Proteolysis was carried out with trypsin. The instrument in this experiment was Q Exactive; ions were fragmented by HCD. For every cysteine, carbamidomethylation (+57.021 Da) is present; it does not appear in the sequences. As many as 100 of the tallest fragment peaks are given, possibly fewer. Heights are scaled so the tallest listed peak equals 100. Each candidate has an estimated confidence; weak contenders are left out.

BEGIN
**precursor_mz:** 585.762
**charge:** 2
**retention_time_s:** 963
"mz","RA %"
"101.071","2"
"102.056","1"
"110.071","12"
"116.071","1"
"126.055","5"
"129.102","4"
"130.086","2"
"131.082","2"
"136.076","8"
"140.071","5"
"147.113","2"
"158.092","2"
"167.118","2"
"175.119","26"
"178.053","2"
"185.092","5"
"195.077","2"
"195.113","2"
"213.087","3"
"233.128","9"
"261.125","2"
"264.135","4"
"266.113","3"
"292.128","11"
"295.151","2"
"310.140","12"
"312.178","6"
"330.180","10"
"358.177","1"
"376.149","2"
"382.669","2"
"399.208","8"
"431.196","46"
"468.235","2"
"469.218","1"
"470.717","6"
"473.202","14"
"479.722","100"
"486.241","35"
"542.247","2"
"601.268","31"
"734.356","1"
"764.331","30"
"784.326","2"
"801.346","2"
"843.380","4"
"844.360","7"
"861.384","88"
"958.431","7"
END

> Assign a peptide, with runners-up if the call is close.
[Gln->pyro-Glu]-QTPPYDSSHR
Confidence in the match: confident

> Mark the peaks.
101.071 Q immonium | 110.071 H immonium | 136.076 Y immonium | 158.092 y1-NH3 | 167.118 internal PP-CO | 175.119 y1 | 185.092 a2 | 195.077 b2-H2O | 195.113 internal PP | 213.087 b2 | 233.128 internal PY-CO | 261.125 internal PY | 292.128 b3-H2O | 295.151 y2-NH3 | 310.140 b3 | 312.178 y2 | 358.177 internal PPY | 376.149 internal PYD | 382.669 y6 2+ | 399.208 y3 | 431.196 y7 2+ | 468.235 y4-H2O | 469.218 y4-NH3 | 470.717 y8-H2O 2+ | 473.202 internal PPYD | 479.722 y8 2+ | 486.241 y4 | 601.268 y5 | 764.331 y6 | 843.380 y7-H2O | 844.360 y7-NH3 | 861.384 y7 | 958.431 y8

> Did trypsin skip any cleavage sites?
No site was missed.

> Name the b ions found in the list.
b2 and b3.

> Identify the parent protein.
Extracellular serine/threonine protein kinase FAM20C (FAM20C, Q8IXL6), residues 431 to 440.